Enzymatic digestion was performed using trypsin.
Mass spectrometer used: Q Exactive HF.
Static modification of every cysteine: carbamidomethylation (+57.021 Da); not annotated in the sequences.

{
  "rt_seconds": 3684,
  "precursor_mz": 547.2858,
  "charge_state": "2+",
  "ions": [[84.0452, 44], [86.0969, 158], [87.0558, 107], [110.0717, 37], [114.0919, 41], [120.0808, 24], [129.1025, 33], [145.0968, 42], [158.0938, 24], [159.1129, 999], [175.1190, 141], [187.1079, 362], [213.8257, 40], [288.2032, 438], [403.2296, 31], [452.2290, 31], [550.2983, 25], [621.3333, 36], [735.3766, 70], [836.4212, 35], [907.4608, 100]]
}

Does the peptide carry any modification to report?
No, none.

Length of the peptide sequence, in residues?
It has 10 residues.

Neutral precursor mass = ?
It comes to 1092.557 Da, via (m/z − 1.00728) × 2.

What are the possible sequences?
SVATNAFDLR (secure)

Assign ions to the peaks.
86.10 -> imm. L/I | 87.06 -> imm. N | 120.08 -> imm. F | 158.09 -> y1-NH3 | 159.11 -> a2 | 175.12 -> y1 | 187.11 -> b2 | 288.20 -> y2 | 403.23 -> y3 | 550.30 -> y4 | 621.33 -> y5 | 735.38 -> y6 | 836.42 -> y7 | 907.46 -> y8

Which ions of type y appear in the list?
y1, y2, y3, y4, y5, y6, y7 and y8.